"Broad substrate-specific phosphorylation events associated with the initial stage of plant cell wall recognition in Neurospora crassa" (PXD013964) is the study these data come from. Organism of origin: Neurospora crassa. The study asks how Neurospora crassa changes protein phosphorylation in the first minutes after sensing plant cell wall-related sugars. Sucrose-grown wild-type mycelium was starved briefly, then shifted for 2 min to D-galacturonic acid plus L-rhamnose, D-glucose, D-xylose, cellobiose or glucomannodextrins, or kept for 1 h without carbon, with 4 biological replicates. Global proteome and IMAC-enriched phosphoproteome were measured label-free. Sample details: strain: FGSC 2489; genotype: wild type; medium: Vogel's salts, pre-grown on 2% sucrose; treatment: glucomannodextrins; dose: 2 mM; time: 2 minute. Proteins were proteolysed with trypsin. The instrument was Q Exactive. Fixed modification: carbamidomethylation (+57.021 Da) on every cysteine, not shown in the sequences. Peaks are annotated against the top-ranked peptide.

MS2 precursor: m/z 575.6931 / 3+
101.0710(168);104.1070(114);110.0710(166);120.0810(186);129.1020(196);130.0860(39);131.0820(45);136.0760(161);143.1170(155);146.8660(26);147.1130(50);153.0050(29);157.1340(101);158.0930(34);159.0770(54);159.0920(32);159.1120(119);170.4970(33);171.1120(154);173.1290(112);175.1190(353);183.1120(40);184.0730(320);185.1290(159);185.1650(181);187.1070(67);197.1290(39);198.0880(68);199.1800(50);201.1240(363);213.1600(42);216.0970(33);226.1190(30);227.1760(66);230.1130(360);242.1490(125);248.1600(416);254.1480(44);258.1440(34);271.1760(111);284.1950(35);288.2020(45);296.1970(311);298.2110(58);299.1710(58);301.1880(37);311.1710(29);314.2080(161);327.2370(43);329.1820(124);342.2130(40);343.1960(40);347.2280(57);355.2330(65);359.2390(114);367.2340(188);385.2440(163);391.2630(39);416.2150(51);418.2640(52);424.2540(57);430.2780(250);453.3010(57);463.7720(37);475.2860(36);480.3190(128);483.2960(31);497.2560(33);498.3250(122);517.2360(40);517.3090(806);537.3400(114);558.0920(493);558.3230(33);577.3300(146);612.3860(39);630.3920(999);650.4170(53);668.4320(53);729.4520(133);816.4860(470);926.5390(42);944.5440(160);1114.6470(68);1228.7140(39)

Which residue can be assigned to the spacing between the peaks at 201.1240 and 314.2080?
Gap 113.0840: leucine or isoleucine (L/I), residue mass 113.0841.

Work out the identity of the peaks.
- y6, 630.3920
- y5, 517.3090
- y8, 816.4860
- b2, 201.1240
- int. SAA, 230.1130
- y1, 175.1190
- b3-18, 296.1970
- y4, 430.2780
- int. VL-28, 185.1650
- Q immonium, 101.0710
- int. SLLA, 385.2440
- b3, 314.2080
- y9, 944.5440
- int. LA, 185.1290
- int. LG-28, 143.1170
- int. LG, 171.1120
- y7, 729.4520
- b5-18, 480.3190
- int. LQ, 242.1490
- int. LQS, 329.1820
- b5, 498.3250
- int. SV-28, 159.1120
- y3, 359.2390
- a2, 173.1290
- y2-17, 271.1760
- int. LA-28, 157.1340
- int. QS-18, 198.0880
- y11, 1114.6470
- int. SV, 187.1070
- int. LL, 227.1760
- int. LALG, 355.2330
- int. GLQ, 299.1710
- int. LLA, 298.2110
- int. SA, 159.0770
- b7-18, 650.4170
- b7, 668.4320
- int. LL-28, 199.1800
- y2, 288.2020
- int. SA-28, 131.0820
- int. VL, 213.1600
- y9-18, 926.5390
- int. LSAA, 343.1960
- y3-17, 342.2130
- b2-18, 183.1120
- y6-18, 612.3860
- y9-18^2, 463.7720
- int. LGL, 284.1950
- y1-17, 158.0930
- int. QS, 216.0970
- int. LQS-18, 311.1710

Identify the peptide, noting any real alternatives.
ISLLALGLQSVLSAAIR
Match probability: 98%

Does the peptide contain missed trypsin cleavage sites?
None present.

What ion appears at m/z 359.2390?
m/z 359.2390 represents y3, namely the last 3 residues (AIR), charge 1+.

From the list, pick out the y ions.
y1, y2, y3, y4, y5, y6, y7, y8, y9 and y11.